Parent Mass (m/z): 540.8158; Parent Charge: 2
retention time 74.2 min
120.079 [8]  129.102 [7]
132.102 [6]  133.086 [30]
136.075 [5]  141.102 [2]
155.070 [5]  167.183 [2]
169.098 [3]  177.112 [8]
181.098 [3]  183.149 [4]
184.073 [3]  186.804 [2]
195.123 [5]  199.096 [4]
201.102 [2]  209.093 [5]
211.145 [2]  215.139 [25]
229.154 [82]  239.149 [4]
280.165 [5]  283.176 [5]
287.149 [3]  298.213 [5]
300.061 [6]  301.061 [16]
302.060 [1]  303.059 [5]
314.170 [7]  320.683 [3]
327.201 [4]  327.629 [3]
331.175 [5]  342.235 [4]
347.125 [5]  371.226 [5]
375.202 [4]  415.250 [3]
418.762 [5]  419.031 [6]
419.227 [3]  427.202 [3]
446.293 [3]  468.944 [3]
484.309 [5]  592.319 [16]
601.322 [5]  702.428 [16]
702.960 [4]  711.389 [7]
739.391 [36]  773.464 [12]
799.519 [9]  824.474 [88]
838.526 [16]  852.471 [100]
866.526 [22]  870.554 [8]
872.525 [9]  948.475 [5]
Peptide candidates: {"(-17.03)-QPVAGRFLPL": 0.99}
PTMs: cyclisation to pyroglutamate on the N-terminus
Molecular formula: C52H81N13O12
Error: +4.0 ppm
Matched intensity: 58%
Cleavages seen: 7 of 9
From protein: mRNA-capping enzyme (RNGTT, O60942)
Position in protein: 18-27
Annotation:
120.079 [8][F immonium]  129.102 [7][none]
132.102 [6][y1]  133.086 [30][none]
136.075 [5][none]  141.102 [2][none]
155.070 [5][none]  167.183 [2][none]
169.098 [3][none]  177.112 [8][none]
181.098 [3][a2]  183.149 [4][none]
184.073 [3][none]  186.804 [2][none]
195.123 [5][none]  199.096 [4][none]
201.102 [2][none]  209.093 [5][b2]
211.145 [2][y2-H2O]  215.139 [25][none]
229.154 [82][y2]  239.149 [4][none]
280.165 [5][a3]  283.176 [5][none]
287.149 [3][none]  298.213 [5][none]
300.061 [6][none]  301.061 [16][none]
302.060 [1][none]  303.059 [5][none]
314.170 [7][none]  320.683 [3][none]
327.201 [4][none]  327.629 [3][none]
331.175 [5][none]  342.235 [4][y3]
347.125 [5][none]  371.226 [5][none]
375.202 [4][none]  415.250 [3][none]
418.762 [5][none]  419.031 [6][none]
419.227 [3][none]  427.202 [3][none]
446.293 [3][none]  468.944 [3][none]
484.309 [5][none]  592.319 [16][b6]
601.322 [5][none]  702.428 [16][y6]
702.960 [4][none]  711.389 [7][a7]
739.391 [36][b7]  773.464 [12][y7]
799.519 [9][none]  824.474 [88][a8]
838.526 [16][none]  852.471 [100][b8]
866.526 [22][none]  870.554 [8][none]
872.525 [9][y8]  948.475 [5][none]

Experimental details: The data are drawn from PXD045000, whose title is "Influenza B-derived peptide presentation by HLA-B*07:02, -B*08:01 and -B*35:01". The sample derives from Homo sapiens. The study identifies influenza B virus peptides presented by HLA-B*07:02, -B*08:01 and -B*35:01, using C1R B-lymphoblastoid cells transfected with each allele, infected with influenza B or left uninfected, and profiling HLA class I immunopeptidomes. This deposit holds the uninfected C1R.B*07:02 and C1R.B*35:01 samples, each split into 9 peptide fraction pools. Sample details: strain: C1R.B*07:02; material: B-lymphoblastoid cells; genotype: transfected with HLA-B*07:02; treatment: uninfected; extract: HLA class I peptides immunopurified with W6/32 antibody; fraction: pool 6. Enzyme field: none; sample not digested. The data come from Q Exactive.